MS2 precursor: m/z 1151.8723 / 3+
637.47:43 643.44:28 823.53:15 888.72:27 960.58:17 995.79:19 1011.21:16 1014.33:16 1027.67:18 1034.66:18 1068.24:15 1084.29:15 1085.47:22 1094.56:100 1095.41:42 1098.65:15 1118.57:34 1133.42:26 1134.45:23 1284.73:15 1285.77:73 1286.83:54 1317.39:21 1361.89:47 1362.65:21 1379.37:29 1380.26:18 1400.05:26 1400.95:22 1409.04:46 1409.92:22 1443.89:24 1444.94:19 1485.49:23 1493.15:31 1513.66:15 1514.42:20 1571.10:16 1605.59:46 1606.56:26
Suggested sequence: AKIN[Deamidated]GPDMSQFEDEDANFSAPVEHSVPAPQPK (confidence 0.65); alternatively AKINGPDMSQFEDEDAN[Deamidated]FSAPVEHSVPAPQPK (confidence 0.15); alternatively AKINGPDMSQFEDEDANFSAPVEHSVPAPQPK picked at isotope +1 (confidence 0.05); alternatively none of these (confidence 0.15)
Protein: Uncharacterized protein (CHLRE_06g308850v5, A0A2K3DRI2)
Residues: 40-71
Protein's organism: Chlamydomonas reinhardtii
Annotated peaks under the best match: {"y6": 637.47, "y12^2": 643.44, "y8": 823.53, "y17^2": 888.72, "y9": 960.58, "y20^2": 1068.24, "b21^2": 1133.42, "y12": 1285.77, "y12 M+1": 1286.83, "y25^2": 1379.37, "b26^2": 1409.04, "y14": 1443.89, "y14 M+1": 1444.94, "y27^2": 1485.49, "b28^2": 1493.15, "y28^2": 1513.66, "y29^2": 1571.10, "b30^2": 1605.59}

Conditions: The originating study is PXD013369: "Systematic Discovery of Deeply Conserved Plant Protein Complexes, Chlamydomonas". Material from Chlamydomonas reinhardtii was analysed. Protease used: trypsin. The fragment scans are low resolution (about ±0.5 m/z).